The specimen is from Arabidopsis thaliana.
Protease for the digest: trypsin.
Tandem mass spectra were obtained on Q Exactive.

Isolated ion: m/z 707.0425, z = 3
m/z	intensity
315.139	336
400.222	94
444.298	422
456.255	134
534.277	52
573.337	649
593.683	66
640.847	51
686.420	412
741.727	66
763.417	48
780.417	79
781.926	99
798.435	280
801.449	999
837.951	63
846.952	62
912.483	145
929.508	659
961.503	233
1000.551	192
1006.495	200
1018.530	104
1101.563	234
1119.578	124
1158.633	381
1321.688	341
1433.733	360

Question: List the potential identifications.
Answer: AGDAIEKLYGTAQDIEGVIR
Confidence: 99%

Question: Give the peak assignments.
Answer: y4+ at 444.30; y8-H2O++ at 456.26; y5+ at 573.34; y6+ at 686.42; b8-H2O+ at 780.42; y14++ at 781.93; b8+ at 798.44; y7+ at 801.45; y15-NH3++ at 837.95; y8-NH3+ at 912.48; y8+ at 929.51; b9+ at 961.50; y9+ at 1000.55; b10+ at 1018.53; b11-H2O+ at 1101.56; b11+ at 1119.58; y11+ at 1158.63; y12+ at 1321.69

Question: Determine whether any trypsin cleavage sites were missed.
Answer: Yes, 1; the enzyme did not cut after K7.

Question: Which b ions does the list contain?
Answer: b8, b9, b10 and b11.